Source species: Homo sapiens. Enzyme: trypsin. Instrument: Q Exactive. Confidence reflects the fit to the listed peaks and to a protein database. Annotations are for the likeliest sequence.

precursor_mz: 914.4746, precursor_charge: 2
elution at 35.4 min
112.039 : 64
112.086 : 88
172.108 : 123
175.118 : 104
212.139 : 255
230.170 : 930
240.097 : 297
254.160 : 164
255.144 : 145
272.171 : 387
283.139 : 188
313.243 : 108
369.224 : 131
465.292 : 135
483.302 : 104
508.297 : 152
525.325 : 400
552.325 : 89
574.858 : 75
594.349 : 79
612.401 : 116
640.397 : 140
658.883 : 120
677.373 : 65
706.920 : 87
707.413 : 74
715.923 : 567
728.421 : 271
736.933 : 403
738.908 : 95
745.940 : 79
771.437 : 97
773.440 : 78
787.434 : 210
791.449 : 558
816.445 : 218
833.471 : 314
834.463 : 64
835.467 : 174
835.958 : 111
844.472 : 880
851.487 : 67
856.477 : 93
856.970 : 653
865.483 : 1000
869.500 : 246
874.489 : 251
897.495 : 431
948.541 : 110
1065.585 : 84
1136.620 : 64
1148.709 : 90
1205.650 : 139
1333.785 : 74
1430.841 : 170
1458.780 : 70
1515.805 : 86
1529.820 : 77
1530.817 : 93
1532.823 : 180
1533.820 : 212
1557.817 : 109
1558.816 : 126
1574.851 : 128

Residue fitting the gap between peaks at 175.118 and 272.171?
The gap amounts to 97.053; the matching residue is proline (P) at residue mass 97.053.

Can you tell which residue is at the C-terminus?
Arginine, symbol R.

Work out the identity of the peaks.
y1 +R 175.118
y2 +P 272.171
y4 +PR 525.325
b6 897.495
b8 +PA 1065.585
b9 +A 1136.620
y2-18 254.160
y2-17 255.144
y4-17 508.297
y5-98 594.349
y8-98 833.471
y12-98^2+ 736.933
b2-18 240.097
b10-98 1205.650
a6 869.500
precursor-98^2+ 865.483
internal QPG 283.139
internal PGQK[TMT6plex] 640.397
imm R-17 112.086
intact tag 230.170

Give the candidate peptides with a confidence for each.
[Acetyl]-SQPGQK[TMT6plex]PAAS[Phospho]PRPR, 99%

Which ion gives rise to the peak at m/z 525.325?
Identity of m/z 525.325: y4 - the last 4 residues (PRPR), charge 1+.

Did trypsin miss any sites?
Count: 0.

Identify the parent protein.
Isoform 5 of Calpastatin (CAST, P20810-5), residues 2 to 15.

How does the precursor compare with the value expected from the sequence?
Expected m/z 914.4750; deviation -0.5 ppm.